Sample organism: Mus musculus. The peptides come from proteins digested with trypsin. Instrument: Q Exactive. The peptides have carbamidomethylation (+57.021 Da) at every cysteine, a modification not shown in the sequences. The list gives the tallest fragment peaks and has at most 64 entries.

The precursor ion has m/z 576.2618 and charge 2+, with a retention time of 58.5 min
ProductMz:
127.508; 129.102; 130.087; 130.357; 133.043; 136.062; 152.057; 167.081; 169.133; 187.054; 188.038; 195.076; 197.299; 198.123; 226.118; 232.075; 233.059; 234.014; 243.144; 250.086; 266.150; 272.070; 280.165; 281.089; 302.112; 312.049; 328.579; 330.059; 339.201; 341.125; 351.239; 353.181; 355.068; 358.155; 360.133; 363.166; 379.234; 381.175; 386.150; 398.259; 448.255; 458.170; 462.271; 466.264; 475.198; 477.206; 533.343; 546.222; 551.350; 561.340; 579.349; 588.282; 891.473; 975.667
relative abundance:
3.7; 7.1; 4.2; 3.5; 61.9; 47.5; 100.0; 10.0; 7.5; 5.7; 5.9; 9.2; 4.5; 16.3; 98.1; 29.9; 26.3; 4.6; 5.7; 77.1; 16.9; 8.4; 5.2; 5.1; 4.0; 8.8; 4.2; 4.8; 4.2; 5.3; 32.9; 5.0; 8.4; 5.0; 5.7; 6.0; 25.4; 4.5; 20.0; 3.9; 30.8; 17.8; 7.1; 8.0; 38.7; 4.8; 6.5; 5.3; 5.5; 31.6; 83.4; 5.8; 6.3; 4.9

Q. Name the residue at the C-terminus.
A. Alanine (A).

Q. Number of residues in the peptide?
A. The peptide is 10 residues long.

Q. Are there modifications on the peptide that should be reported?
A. Yes, the peptide bears phosphorylation on S2.

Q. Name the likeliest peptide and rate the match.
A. IS(+79.97)PVSLPQCA (99%)

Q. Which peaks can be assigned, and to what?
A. 133.043 [immonium C(cam)], 232.075 [y2-H2O], 250.086 [y2], 280.165 [b3-H3PO4], 281.089 [b2], 339.201 [internal LPQ], 360.133 [b3-H2O], 379.234 [b4-H3PO4], 386.150 [internal PQC], 458.170 [y4-NH3], 466.264 [b5-H3PO4], 475.198 [y4], 579.349 [b6-H3PO4], 588.282 [y5]

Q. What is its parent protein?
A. Proliferation marker protein Ki-67 (Mki67, E9PVX6), residues 1733 to 1742.

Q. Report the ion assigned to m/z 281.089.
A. You are looking at b2 at m/z 281.089, which corresponds to the first 2 residues (IS), charge 1+.

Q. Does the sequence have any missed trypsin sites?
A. No missed cleavages.

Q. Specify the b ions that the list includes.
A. b2.